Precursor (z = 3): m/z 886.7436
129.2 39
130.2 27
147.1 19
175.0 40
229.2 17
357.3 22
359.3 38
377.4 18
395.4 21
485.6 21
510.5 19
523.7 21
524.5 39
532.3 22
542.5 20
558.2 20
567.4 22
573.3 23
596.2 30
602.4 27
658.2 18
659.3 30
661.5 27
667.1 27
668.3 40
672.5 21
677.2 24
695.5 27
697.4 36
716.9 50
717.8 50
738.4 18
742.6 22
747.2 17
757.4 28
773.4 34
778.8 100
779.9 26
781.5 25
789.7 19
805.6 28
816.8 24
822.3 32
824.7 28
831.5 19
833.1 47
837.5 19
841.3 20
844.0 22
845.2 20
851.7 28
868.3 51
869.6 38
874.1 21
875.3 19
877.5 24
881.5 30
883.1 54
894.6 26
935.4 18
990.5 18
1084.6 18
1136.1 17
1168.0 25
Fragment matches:
129.2  y(1)-H2O+
147.1  y(1)+
359.3  b(3)-H2O+
377.4  b(3)+
523.7  b(9)++
532.3  b(5)-NH3+
573.3  b(10)++
596.2  y(6)+
667.1  y(7)+ or b(12)++
717.8  b(13)++
757.4  y(15)++
781.5  y(8)+
883.1  b(16)++
894.6  y(9)+
Assignment: KTFATMDHNVSTTSQDINASGSM[Oxidation]AK
Reliability: 90%
PTMs: oxidation on M23; Calculated monoisotopic mass: 2657.2061 Da; Mass error: +1.1 ppm; Matched intensity: 23%; Bond coverage: 8 of 24; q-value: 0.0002; Protein: 3-isopropylmalate dehydratase large subunit (leuC, P56934); Protein positions: 56-80; Observed mass: 2657.209 Da

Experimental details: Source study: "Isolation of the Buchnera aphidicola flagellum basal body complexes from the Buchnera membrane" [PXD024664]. Organism(s): Buchnera aphidicola str. APS (Acyrthosiphon pisum). Sample details: strain: APS (symbiont of Acyrthosiphon pisum); material: Buchnera cells isolated from pea aphids; host: Acyrthosiphon pisum line LSR1, 4th instar. Enzyme used for proteolysis: trypsin. MS/MS acquired on Orbitrap Fusion. Fragment masses are of low resolution, good to about 0.5 m/z.